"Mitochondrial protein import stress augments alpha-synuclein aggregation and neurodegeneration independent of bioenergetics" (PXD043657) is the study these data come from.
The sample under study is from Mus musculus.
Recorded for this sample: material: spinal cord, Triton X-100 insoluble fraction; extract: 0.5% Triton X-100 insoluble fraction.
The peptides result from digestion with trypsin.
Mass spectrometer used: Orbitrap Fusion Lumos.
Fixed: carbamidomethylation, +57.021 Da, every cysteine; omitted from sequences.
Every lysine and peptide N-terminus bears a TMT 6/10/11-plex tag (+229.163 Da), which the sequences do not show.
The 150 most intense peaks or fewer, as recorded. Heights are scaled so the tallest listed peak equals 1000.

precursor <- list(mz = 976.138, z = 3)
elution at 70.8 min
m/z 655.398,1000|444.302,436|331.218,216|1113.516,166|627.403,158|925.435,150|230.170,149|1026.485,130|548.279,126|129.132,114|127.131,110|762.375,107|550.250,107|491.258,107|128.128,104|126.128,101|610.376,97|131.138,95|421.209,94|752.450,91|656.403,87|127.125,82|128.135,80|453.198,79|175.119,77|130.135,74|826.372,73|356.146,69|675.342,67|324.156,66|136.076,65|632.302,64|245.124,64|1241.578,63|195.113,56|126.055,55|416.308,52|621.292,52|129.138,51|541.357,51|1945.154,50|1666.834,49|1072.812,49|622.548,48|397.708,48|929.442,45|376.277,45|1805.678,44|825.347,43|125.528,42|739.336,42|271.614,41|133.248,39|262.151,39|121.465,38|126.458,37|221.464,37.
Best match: TLPNPPPEEASTGTQSTYSTM[+15.9949]GTASR
Certainty: high
Elemental formula: C119[13C]4H197N32[15N]O47S
Calculated mass: 2925.3865 Da
Matched intensity: 84%
Backbone bonds with an ion: 10 of 25
Species: Mus musculus
What each peak is: 126.128 (reporter), 127.125 (reporter), 127.131 (reporter), 128.128 (reporter), 128.135 (reporter), 129.132 (reporter), 129.138 (reporter), 130.135 (reporter), 131.138 (reporter), 136.076 (Imm-Y), 175.119 (y1), 195.113 (internal-PP), 230.170 (intact tag), 245.124 (y2-NH3), 262.151 (y2), 324.156 (internal-PPE), 331.218 (b1), 356.146 (internal-PEE), 416.308 (a2), 421.209 (internal-PPPE), 444.302 (b2), 453.198 (internal-PPEE), 491.258 (y5), 541.357 (b3), 550.250 (internal-PPPEE), 621.292 (internal-PPPEEA), 627.403 (a4), 632.302 (internal-PNPPPE), 655.398 (b4), 656.403 (b4 M+1), 675.342 (y7-CH4SO), 739.336 (y7), 752.450 (b5), 762.375 (y8-CH4SO), 826.372 (y8), 925.435 (y9-CH4SO), 1026.485 (y10-CH4SO), 1113.516 (y11-CH4SO), 1241.578 (y12-CH4SO)